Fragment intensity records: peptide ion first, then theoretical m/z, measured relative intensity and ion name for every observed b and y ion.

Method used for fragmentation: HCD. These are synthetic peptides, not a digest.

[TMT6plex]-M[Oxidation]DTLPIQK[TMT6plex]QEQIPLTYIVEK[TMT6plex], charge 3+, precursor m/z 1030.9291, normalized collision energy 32
376.276 41 <y1>
377.206 9 <b1>
492.233 14 <b2>
505.318 32 <y2>
593.280 9 <b3>
596.363 9 <y8(2+)>
604.387 32 <y3>
701.412 9 <b8(2+)>
706.364 18 <b4>
717.471 18 <y4>
765.442 9 <b9(2+)>
829.963 23 <b10(2+)>
880.534 18 <y5>
893.992 59 <b11(2+)>
950.534 86 <b12(2+)>
981.582 18 <y6>
999.061 9 <b13(2+)>
1024.114 14 <y13(2+)>
1055.603 9 <b14(2+)>
1088.143 9 <y14(2+)>
1094.666 5 <y7>
1106.127 9 <b15(2+)>
1191.719 100 <y8>
1193.212 23 <y16(2+)>
1249.754 9 <y17(2+)>
1300.277 9 <y18(2+)>
1304.803 9 <y9>
1357.791 5 <y19(2+)>
1358.256 9 <b19(2+)>

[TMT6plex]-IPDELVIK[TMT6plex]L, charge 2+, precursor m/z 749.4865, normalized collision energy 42
343.254 100 <b1>
440.307 1 <b2>
489.360 50 <y2>
555.334 17 <b3>
602.444 33 <y3>
683.939 1 <b8(2+)>
684.377 14 <b4>
701.512 15 <y4>
797.461 13 <b5>
814.596 6 <y5>
896.529 10 <b6>
943.639 7 <y6>
1009.613 3 <b7>
1058.666 2 <y7>
1155.719 21 <y8>

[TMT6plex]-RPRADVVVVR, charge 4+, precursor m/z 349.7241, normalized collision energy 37
175.119 42 <y1>
193.639 4 <b1(2+)>
213.813 8 <b3(3+)>
237.492 3 <b4(3+)>
274.187 25 <y2>
275.835 100 <b5(3+)>
308.857 2 <b6(3+)>
320.216 7 <b3(2+)>
355.735 6 <b4(2+)>
373.256 42 <y3>
386.271 1 <b1>
413.248 68 <b5(2+)>
462.782 6 <b6(2+)>
472.324 12 <y4>
483.324 1 <b2>
505.809 3 <y9(2+)>
512.317 4 <b7(2+)>

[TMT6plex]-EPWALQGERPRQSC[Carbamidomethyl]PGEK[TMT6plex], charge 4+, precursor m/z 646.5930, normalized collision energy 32
359.213 33 <b1>
376.276 33 <y1>
644.337 33 <y9(2+)>
659.393 67 <y4>
713.382 67 <b4>
742.386 100 <y17(3+)>

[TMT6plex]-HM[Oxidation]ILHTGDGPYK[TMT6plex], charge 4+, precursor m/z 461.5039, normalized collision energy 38
184.118 3 <b1(2+)>
257.636 6 <b2(2+)>
314.178 8 <b3(2+)>
318.700 7 <y3(2+)>
367.229 12 <b1>
370.720 3 <b4(2+)>
376.276 100 <y1>
384.201 2 <b8(3+)>
403.208 3 <b9(3+)>
439.249 10 <b5(2+)>
489.773 5 <b6(2+)>
514.265 7 <b2>
518.284 5 <b7(2+)>
539.339 57 <y2>
575.797 16 <b8(2+)>
604.308 27 <b9(2+)>
627.349 11 <b3>
636.392 3 <y3>
740.433 16 <b4>
877.492 2 <b5>

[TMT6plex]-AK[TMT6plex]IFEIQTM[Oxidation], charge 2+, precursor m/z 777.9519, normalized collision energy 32
166.053 14 <y1>
267.101 18 <y2>
301.207 3 <b1>
395.159 3 <y3>
459.812 6 <b4(2+)>
524.334 64 <b5(2+)>
580.876 49 <b6(2+)>
644.905 100 <b7(2+)>
658.465 8 <b2>
695.429 42 <b8(2+)>
771.549 9 <b3>
918.618 9 <b4>
1047.660 38 <b5>
1160.744 26 <b6>
1288.803 16 <b7>
1389.851 2 <b8>

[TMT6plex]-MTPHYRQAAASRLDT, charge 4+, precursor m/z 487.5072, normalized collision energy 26
120.066 6 <y1>
348.689 22 <b4(2+)>
381.869 11 <b7(3+)>
405.548 33 <b8(3+)>
429.227 44 <b9(3+)>
430.220 6 <b5(2+)>
452.906 11 <b10(3+)>
462.258 100 <b2>
495.923 17 <y13(3+)>
544.794 6 <y10(2+)>
591.310 17 <y5>
607.819 11 <b8(2+)>
609.988 11 <b14(3+)>
626.326 50 <y11(2+)>
643.337 11 <b9(2+)>
662.347 22 <y6>
694.855 17 <y12(2+)>

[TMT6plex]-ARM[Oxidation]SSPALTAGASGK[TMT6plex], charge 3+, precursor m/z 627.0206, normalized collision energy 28
433.297 50 <y2>
520.329 67 <y3>
530.295 50 <b8(2+)>
580.818 67 <b9(2+)>
591.366 33 <y4>
616.337 100 <b10(2+)>
644.848 50 <b11(2+)>
648.388 100 <y5>
680.366 50 <b12(2+)>
719.425 33 <y6>
723.882 33 <b13(2+)>

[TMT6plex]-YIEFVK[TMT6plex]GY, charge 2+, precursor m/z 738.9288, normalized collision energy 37
182.081 12 <y1>
393.234 100 <b1>
506.318 35 <b2>
596.361 67 <y3>
619.881 29 <b6(2+)>
635.360 86 <b3>
648.392 50 <b7(2+)>
695.429 33 <y4>
782.429 63 <b4>
842.497 51 <y5>
881.497 61 <b5>
971.540 47 <y6>
1084.624 70 <y7>

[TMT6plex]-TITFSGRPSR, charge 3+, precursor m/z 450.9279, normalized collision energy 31
175.119 67 <y1>
180.106 9 <y3(2+)>
286.667 11 <y5(2+)>
330.183 9 <y6(2+)>
331.218 20 <b1>
359.204 84 <y3>
403.717 13 <y7(2+)>
444.302 53 <b2>
454.241 13 <y8(2+)>
496.790 36 <b7(2+)>
510.783 33 <y9(2+)>
545.350 100 <b3>
588.832 36 <b9(2+)>
659.358 7 <y6>
692.418 31 <b4>
779.450 7 <b5>
806.427 7 <y7>

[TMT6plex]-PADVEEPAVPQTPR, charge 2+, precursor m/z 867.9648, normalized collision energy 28
175.119 4 <y1>
272.172 10 <y2>
373.219 3 <y3>
398.260 14 <b2>
513.287 100 <b3>
598.331 46 <y5>
612.355 15 <b4>
697.399 5 <y6>
741.398 24 <b5>
865.489 67 <y8>
870.441 61 <b6>
967.493 2 <b7>
994.532 14 <y9>
1038.531 13 <b8>
1123.574 13 <y10>
1137.599 41 <b9>
1222.643 37 <y11>
1337.670 7 <y12>
1408.707 2 <y13>
1560.811 2 <b13>

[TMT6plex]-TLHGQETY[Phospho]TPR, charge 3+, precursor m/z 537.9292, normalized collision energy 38
175.119 18 <y1>
272.172 20 <y2>
291.184 52 <b3(2+)>
319.695 24 <b4(2+)>
331.218 29 <b1>
359.152 3 <y5(2+)>
373.219 9 <y3>
383.724 23 <b5(2+)>
444.302 100 <b2>
448.245 12 <b6(2+)>
498.769 5 <b7(2+)>
581.361 23 <b3>
584.743 3 <y9(2+)>
616.249 16 <y4>
620.284 2 <b8(2+)>
638.382 15 <b4>
717.297 35 <y5>
766.441 3 <b5>
846.339 14 <y6>
1031.419 19 <y8>

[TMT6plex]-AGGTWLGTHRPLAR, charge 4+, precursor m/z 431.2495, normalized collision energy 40
175.119 76 <y1>
246.156 9 <y2>
250.489 2 <y6(3+)>
301.207 32 <b1>
303.179 2 <y8(3+)>
306.701 4 <y5(2+)>
358.229 32 <b2>
359.240 5 <y3>
375.230 14 <y6(2+)>
415.250 76 <b3>
425.754 8 <y7(2+)>
454.265 87 <y8(2+)>
456.293 90 <y4>
510.807 49 <y9(2+)>
516.298 100 <b4>
603.846 6 <y10(2+)>
702.377 19 <b5>

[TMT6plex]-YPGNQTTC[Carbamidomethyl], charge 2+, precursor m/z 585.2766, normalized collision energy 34
179.048 100 <y1>
280.096 58 <y2>
381.144 5 <y3>
393.234 82 <b1>
490.286 2 <b2>
547.308 28 <b3>
661.351 54 <b4>
777.320 5 <y7>
789.409 48 <b5>
890.457 20 <b6>
991.505 10 <b7>